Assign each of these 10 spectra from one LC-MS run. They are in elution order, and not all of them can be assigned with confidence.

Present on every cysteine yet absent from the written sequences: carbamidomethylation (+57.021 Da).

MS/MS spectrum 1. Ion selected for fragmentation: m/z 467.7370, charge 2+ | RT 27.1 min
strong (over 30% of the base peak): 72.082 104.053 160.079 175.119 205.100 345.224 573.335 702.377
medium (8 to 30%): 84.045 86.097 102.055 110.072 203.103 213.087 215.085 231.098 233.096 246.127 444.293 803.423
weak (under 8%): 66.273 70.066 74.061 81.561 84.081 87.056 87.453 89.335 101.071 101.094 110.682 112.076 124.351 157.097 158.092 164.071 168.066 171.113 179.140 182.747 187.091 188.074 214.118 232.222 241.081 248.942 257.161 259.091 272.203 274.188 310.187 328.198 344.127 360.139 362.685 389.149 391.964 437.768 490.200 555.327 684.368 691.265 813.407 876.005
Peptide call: MTEEVAVR
ID confidence: 99%
Calculated mass: 933.4590 Da; Mass error: +0.5 ppm; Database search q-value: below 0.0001
What each peak is:
104.053: imm(M)
702.377: y6
573.335: y5
205.100: a2
72.082: imm(V)
175.119: y1
345.224: y3
444.293: y4
803.423: y7
233.096: b2
215.085: b2-H2O
231.098: int(TE)
84.045: imm(E-H2O)
203.103: int(TE-CO)
213.087: int(TE-H2O)
102.055: imm(E)
274.188: y2
555.327: y5-H2O
344.127: b3-H2O
257.161: y2-NH3
241.081: int(EE-H2O)
328.198: y3-NH3
360.139: int(TEE)
259.091: int(EE)
171.113: int(VA)
158.092: y1-NH3
684.368: y6-H2O
74.061: imm(T)

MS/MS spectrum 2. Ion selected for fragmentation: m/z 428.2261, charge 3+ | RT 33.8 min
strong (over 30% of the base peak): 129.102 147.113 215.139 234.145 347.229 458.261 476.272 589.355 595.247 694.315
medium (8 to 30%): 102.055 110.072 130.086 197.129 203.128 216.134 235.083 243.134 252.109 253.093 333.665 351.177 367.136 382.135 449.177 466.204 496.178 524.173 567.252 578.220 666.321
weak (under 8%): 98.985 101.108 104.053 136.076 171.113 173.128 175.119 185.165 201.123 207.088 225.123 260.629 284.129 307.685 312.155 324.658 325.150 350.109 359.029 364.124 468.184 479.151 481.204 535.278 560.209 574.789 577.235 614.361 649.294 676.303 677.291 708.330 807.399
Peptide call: VNHDEVLEISK
ID confidence: 99%
Calculated mass: 1281.6565 Da; Mass error: -0.0 ppm; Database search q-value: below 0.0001
What each peak is:
234.145: y2
595.247: b5
476.272: y4
129.102: y1-H2O
694.315: b6
589.355: y5
347.229: y3
147.113: y1
458.261: y4-H2O
215.139: int(LE-CO)
243.134: int(LE)
466.204: b4
216.134: y2-H2O
110.072: imm(H)
130.086: y1-NH3
102.055: imm(E)
496.178: int(NHDE)
578.220: b5-NH3
252.109: int(NH)
253.093: int(HD)
382.135: int(HDE)
351.177: b3
567.252: a5
449.177: b4-NH3
367.136: int(NHD)
666.321: a6
201.123: int(IS)
577.235: b5-H2O
364.124: int(HDE-H2O)
481.204: int(HDEV)
677.291: b6-NH3
101.108: imm(K)
173.128: int(IS-CO)
225.123: int(LE-H2O)
535.278: y9(2+)
676.303: b6-H2O
807.399: b7

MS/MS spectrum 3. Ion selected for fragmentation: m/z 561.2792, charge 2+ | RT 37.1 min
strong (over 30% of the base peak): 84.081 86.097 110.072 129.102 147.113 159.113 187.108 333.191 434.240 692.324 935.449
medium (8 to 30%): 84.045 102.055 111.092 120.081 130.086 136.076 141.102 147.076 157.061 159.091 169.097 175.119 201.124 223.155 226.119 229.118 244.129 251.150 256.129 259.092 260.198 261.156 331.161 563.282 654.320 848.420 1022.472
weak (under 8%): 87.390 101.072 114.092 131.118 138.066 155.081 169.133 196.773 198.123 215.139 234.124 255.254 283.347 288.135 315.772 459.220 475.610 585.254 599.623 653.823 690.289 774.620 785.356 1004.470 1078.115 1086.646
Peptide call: VSSGVEETWK
ID confidence: 99%
Calculated mass: 1120.5401 Da; Mass error: +3.4 ppm; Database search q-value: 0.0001
What each peak is:
159.113: a2
692.324: y5
129.102: y1-H2O
187.108: b2
147.113: y1
84.081: imm(K-NH3)
434.240: y3
935.449: y8
333.191: y2
130.086: y1-NH3
848.420: y7
226.119: int(SGV-H2O)
1022.472: y9
169.097: b2-H2O
159.091: imm(W)
102.055: imm(E)
563.282: y4
256.129: b3-H2O
244.129: int(SGV)
84.045: imm(E-H2O)
331.161: b4
229.118: int(VE)
259.092: int(EE)
201.124: int(VE-CO)
288.135: int(TW)
1004.470: y9-H2O
459.220: y8-H2O(2+)

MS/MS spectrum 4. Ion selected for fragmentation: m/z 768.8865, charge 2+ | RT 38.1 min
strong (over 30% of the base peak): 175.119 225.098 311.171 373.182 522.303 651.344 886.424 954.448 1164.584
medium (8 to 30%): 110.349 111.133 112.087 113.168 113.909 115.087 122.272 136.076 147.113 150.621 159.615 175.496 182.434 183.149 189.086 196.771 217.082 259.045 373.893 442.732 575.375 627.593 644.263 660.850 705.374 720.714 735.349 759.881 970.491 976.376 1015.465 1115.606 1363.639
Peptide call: SERPLTSDEIYAR
ID confidence: 99%
Calculated mass: 1535.7580 Da; Mass error: +0.3 ppm; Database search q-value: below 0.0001
What each peak is:
1164.584: y10
651.344: y5
175.119: y1
886.424: b8
373.182: b3
522.303: y4
954.448: y8
1015.465: b9
136.076: imm(Y)
660.850: y11(2+)
112.087: imm(R-NH3)
759.881: p-H2O(2+)
189.086: a2
217.082: b2

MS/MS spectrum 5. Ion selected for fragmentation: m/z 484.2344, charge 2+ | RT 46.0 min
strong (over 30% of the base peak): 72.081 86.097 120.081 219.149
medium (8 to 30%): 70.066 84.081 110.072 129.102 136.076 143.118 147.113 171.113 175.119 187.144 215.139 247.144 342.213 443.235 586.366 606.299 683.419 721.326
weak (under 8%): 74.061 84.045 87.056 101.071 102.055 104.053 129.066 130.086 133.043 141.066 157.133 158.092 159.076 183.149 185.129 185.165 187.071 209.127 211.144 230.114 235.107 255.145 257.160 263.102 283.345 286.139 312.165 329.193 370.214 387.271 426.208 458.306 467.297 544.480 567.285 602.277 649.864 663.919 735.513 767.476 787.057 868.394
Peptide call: VFDYNGPR
ID confidence: 99%
Calculated mass: 966.4559 Da; Mass error: -1.7 ppm; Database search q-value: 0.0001
What each peak is:
72.081: imm(V)
120.081: imm(F)
219.149: a2
721.326: y6
70.066: imm(P)
606.299: y5
136.076: imm(Y)
175.119: y1
247.144: b2
443.235: y4
329.193: y3
255.145: y2-NH3
312.165: y3-NH3
868.394: y7
426.208: y4-NH3
158.092: y1-NH3
87.056: imm(N)
263.102: int(FD)
235.107: int(FD-CO)

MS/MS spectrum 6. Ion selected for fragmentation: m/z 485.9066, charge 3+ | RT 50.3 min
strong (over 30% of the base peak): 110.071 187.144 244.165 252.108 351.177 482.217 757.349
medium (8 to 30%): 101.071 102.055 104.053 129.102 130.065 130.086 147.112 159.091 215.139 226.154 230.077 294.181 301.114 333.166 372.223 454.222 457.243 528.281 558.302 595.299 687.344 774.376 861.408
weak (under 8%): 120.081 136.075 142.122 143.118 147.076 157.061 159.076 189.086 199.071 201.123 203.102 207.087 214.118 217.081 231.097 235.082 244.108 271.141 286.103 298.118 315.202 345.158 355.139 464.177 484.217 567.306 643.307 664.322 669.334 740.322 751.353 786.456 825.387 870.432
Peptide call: HNVMISSEWGAPK
ID confidence: 99%
Calculated mass: 1454.6976 Da; Mass error: +0.2 ppm; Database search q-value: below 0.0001
What each peak is:
244.165: y2
482.217: b4
351.177: b3
757.349: y7-NH3
252.108: b2
110.071: imm(H)
558.302: y5
333.166: b3-H2O
159.091: imm(W)
372.223: y4
147.112: y1
129.102: y1-H2O
104.053: imm(M)
861.408: y8
595.299: b5
226.154: y2-H2O
774.376: y7
102.055: imm(E)
687.344: y6
454.222: a4
130.086: y1-NH3
315.202: y3
664.322: b6-H2O
271.141: y5-NH3(2+)
567.306: a5
217.081: int(SE)
189.086: int(SE-CO)
244.108: int(WG)
214.118: int(NV)
201.123: int(IS)
345.158: int(NVM)
669.334: y6-H2O
199.071: int(SE-H2O)
751.353: b7-H2O
235.082: b2-NH3

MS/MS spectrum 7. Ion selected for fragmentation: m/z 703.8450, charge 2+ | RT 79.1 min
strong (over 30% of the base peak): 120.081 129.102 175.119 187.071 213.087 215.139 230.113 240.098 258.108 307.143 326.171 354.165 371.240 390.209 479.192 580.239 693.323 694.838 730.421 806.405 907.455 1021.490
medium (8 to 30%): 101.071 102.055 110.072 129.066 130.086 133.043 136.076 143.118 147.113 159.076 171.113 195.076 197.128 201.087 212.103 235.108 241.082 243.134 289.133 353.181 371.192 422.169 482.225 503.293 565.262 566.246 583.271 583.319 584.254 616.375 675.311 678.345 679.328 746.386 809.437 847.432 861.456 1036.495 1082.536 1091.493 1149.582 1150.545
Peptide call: QELETILTGDCK
ID confidence: 99%
Calculated mass: 1405.6759 Da; Mass error: -0.3 ppm; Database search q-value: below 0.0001
What each peak is:
693.323: y6
307.143: y2
580.239: y5
258.108: b2
479.192: y4
907.455: y8
806.405: y7
240.098: b2-H2O
215.139: int(TI)
694.838: p-H2O(2+)
230.113: a2
354.165: b3-NH3
129.102: y1-H2O
243.134: int(EL)
1036.495: y9
147.113: y1
371.192: b3
353.181: b3-H2O
1149.582: y10
102.055: imm(E)
159.076: int(TG)
101.071: a1
133.043: imm(C(cam))
241.082: b2-NH3
584.254: b5-NH3
197.128: int(TI-H2O)
482.225: b4-H2O
130.086: y1-NH3
1082.536: b10-H2O
289.133: y2-H2O
675.311: y6-H2O
583.271: b5-H2O
809.437: b7-H2O
422.169: y3

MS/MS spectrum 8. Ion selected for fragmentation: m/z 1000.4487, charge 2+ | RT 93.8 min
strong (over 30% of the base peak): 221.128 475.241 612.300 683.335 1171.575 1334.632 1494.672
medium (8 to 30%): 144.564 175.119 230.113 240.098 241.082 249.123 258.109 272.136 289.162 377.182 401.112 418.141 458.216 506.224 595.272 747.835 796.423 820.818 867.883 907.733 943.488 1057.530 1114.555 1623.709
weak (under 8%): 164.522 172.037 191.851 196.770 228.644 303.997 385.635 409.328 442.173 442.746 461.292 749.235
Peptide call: TFQECYGGNFLAHWNR
ID confidence: 99%
Calculated mass: 1998.8795 Da; Mass error: +1.7 ppm; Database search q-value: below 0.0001
What each peak is:
1171.575: y10
612.300: y4
683.335: y5
1334.632: y11
221.128: a2
1494.672: y12
475.241: y3
289.162: y2
258.109: int(QE)
249.123: b2
1623.709: y13
175.119: y1
796.423: y6
377.182: b3
1114.555: y9
943.488: y7
1057.530: y8
506.224: b4
272.136: y2-NH3
867.883: y14-NH3(2+)
747.835: y12(2+)
418.141: int(QEC)
230.113: int(QE-CO)
595.272: y4-NH3
240.098: int(QE-H2O)
458.216: y3-NH3

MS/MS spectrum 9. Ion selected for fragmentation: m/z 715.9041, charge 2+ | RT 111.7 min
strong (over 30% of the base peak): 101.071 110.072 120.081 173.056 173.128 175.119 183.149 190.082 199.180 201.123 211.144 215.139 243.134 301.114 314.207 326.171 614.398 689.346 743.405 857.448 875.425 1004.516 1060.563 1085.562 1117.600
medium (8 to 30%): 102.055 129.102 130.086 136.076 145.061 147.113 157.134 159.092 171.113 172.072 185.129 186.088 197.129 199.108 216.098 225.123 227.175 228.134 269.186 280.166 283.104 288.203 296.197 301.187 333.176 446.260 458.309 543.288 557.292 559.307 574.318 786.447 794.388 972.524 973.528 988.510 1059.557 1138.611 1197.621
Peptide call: SLIIFNPTEQLR
ID confidence: 99%
Calculated mass: 1429.7929 Da; Mass error: +0.5 ppm; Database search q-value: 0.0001
What each peak is:
743.405: y6
1004.516: y8
201.123: b2
314.207: b3
857.448: y7
101.071: imm(Q)
173.128: a2
120.081: imm(F)
1117.600: y9
175.119: y1
102.055: imm(E)
559.307: y9(2+)
288.203: y2
296.197: b3-H2O
Another precursor seems to contribute: DGQAAINFEHSWGDGVAVLR (3+, m/z 714.68): b2 173.056, b3 301.114, y4 458.309, y6 614.398, y8 786.447, y9 972.524, y10 1059.557

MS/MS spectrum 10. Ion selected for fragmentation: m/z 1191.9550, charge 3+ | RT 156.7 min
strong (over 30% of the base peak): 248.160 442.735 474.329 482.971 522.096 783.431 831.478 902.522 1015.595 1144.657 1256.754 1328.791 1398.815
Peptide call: LLMEADEATFEDTAHAFVALAAIQIAEIDLLTK
ID confidence: 60%
What each peak is:
902.522: y8
1015.595: y9
1398.815: y13
474.329: y4
831.478: y7
248.160: y2
1256.754: y11

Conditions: Sample species: Dicentrarchus labrax. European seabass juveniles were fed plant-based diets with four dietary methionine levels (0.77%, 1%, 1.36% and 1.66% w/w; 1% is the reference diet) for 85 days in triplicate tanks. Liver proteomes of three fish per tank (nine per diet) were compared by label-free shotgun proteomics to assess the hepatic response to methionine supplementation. Experimental condition: material: liver; time: 85 days of feeding. enzyme=trypsin. Run on Q Exactive.